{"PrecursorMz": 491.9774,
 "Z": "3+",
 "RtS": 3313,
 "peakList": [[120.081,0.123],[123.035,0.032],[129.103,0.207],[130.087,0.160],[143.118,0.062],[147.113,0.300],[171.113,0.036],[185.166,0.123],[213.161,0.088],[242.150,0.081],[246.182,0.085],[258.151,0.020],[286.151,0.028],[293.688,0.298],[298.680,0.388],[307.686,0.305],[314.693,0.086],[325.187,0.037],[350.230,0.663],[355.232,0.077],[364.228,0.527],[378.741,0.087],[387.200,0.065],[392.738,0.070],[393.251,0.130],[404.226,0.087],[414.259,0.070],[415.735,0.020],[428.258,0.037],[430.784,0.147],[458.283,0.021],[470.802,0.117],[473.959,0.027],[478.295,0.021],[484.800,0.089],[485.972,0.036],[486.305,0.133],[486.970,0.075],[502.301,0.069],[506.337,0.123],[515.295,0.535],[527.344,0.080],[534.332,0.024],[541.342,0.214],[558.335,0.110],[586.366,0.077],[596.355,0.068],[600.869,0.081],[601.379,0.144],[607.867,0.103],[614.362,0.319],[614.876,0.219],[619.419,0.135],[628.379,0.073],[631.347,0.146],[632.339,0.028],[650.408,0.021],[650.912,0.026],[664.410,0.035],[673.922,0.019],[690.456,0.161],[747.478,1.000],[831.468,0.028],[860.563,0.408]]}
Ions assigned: 120.081 is imm F; 129.103 is y1-H2O; 130.087 is y1-NH3; 143.118 is int LG-CO; 147.113 is y1; 171.113 is int LG; 185.166 is int VL-CO; 213.161 is int VL; 242.150 is int LGA; 246.182 is y2; 258.151 is b4^2+; 286.151 is b2; 298.680 is b5-H2O^2+; 307.686 is b5^2+; 355.232 is int LGAL; 364.228 is b6^2+; 387.200 is b3; 392.738 is b7^2+; 393.251 is y3; 428.258 is b8^2+; 430.784 is y8^2+; 484.800 is b9^2+; 485.972 is parent-H2O^3+; 486.305 is parent-NH3^3+; 506.337 is y4; 515.295 is b4; 541.342 is b10^2+; 586.366 is a5; 596.355 is b5-H2O; 614.362 is b5; 614.876 is b11^2+; 619.419 is y5; 650.408 is y12-H2O^2+; 650.912 is y12-H2O^2+ isotope; 664.410 is b12^2+; 690.456 is y6; 747.478 is y7; 860.563 is y8
Match: RETKVLGALLFVK
Certainty: confident
Mods: none; Calculated mass: 1472.9079 Da; Precursor mass error: +1.7 ppm; Share of listed intensity explained: 72%; Bonds covered: 11 of 12; Protein: Trafficking protein particle complex subunit 5 (TRAPPC5, Q8IUR0); Residues: 78-90; Organism: Homo sapiens; Neutral mass: 1472.910 Da; Order taken from the database: R1-E2

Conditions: In terms of species, the sample is from Homo sapiens. Peptides were produced with trypsin as the protease. Peptide fragmentation: HCD.